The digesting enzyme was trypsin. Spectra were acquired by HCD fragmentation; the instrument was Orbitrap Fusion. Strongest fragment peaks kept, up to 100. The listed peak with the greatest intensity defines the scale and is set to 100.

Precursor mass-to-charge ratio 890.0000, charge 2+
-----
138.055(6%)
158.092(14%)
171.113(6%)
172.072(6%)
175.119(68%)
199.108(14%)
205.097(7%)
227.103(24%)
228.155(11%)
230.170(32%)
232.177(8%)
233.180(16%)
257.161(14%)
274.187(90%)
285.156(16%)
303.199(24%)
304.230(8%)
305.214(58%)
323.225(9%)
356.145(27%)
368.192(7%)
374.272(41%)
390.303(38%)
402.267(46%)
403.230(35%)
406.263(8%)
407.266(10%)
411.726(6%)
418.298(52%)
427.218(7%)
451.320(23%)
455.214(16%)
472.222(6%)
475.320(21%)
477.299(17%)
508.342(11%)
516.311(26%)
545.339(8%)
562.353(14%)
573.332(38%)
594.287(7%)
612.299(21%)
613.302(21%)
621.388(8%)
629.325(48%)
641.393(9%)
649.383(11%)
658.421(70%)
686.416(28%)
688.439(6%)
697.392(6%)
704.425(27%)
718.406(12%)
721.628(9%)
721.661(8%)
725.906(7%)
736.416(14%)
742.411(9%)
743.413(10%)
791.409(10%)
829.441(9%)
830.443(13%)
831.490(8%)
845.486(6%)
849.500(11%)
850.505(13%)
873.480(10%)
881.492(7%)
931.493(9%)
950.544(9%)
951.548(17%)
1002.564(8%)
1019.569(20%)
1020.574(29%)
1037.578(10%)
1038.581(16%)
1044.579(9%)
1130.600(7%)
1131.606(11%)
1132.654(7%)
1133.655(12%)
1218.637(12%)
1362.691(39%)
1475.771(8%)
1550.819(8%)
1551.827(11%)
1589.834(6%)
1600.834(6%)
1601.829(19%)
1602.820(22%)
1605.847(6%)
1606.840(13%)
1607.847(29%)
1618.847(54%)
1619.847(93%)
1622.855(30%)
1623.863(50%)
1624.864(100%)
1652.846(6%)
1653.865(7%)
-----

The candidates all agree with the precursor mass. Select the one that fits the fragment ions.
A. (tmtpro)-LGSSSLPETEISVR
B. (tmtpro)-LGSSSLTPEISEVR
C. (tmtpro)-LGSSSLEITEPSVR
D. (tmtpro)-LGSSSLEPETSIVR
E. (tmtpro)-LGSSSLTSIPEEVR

E fits best.

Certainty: good, 90%
Peak identities: y1 = 175.119, y2 = 274.187, y3 = 403.230, y5 = 629.325, y6 = 742.411, y7 = 829.441, y10 = 1130.600, b1 = 418.298, b2 = 475.320, b3 = 562.353, b4 = 649.383, b5 = 736.416, b6 = 849.500, b7 = 950.544, b8 = 1037.578, y1-17 = 158.092, y2-17 = 257.161, y5-17 = 612.299, b5-18 = 718.406, b6-18 = 831.490, b8-18 = 1019.569, b9-18 = 1132.654, a1 = 390.303, a4 = 621.388, int. PEE = 356.145, int. SIPE = 427.218, int. PEEV = 455.214, intact tag = 305.214